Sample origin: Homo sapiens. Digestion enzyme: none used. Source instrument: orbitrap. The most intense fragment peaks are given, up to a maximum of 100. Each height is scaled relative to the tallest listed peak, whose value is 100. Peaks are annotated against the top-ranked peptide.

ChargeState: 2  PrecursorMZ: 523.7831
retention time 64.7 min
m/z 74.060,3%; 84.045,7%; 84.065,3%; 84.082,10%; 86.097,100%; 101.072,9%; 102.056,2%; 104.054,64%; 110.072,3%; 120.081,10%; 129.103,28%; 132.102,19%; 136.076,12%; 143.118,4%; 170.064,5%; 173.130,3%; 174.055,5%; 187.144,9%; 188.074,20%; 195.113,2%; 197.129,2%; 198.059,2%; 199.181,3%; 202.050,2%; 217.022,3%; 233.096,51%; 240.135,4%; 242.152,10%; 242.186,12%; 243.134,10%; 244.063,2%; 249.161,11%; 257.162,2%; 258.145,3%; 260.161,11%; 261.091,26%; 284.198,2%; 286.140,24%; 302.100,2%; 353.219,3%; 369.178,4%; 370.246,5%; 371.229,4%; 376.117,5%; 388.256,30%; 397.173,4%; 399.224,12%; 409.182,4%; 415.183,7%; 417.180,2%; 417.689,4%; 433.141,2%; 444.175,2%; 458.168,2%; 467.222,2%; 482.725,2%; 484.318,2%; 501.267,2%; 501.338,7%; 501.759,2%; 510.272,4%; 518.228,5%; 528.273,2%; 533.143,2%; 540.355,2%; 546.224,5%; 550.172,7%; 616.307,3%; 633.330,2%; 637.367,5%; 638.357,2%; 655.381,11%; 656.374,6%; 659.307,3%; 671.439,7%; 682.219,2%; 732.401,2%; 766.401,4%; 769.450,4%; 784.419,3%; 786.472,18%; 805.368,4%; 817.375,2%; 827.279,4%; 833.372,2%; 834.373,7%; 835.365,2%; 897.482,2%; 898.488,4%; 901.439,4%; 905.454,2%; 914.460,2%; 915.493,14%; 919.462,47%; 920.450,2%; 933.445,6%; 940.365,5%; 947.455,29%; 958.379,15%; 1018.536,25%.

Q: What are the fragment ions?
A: y1 +I 132.10 | y2 +Q 260.16 | y3 +K 388.26 | y4 +I 501.34 | y6 +GL 671.44 | y7 +D 786.47 | b2 +ME 261.09 | b3 +D 376.12 | b4 +G 433.14 | b5 +L 546.22 | b6 +I 659.31 | y2-H2O 242.15 | y2-NH3 243.13 | y3-H2O 370.25 | y3-NH3 371.23 | y4-NH3 484.32 | y7-NH3 769.45 | y8-NH3 898.49 | a2 233.10 | a5 518.23 | int. IK 242.19 | int. KQ 257.16 | int. GLI 284.20 | int. DGL 286.14 | int. EDG 302.10 | int. DGLI 399.22 | int. EDGL 415.18 | imm(E-H2O) 84.05 | imm(K-NH3) 84.08 | imm(L/I) 86.10 | imm(Q) 101.07 | imm(E) 102.06 | imm(M) 104.05

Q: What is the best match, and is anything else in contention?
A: MEDGLIKQI (confidence 99%)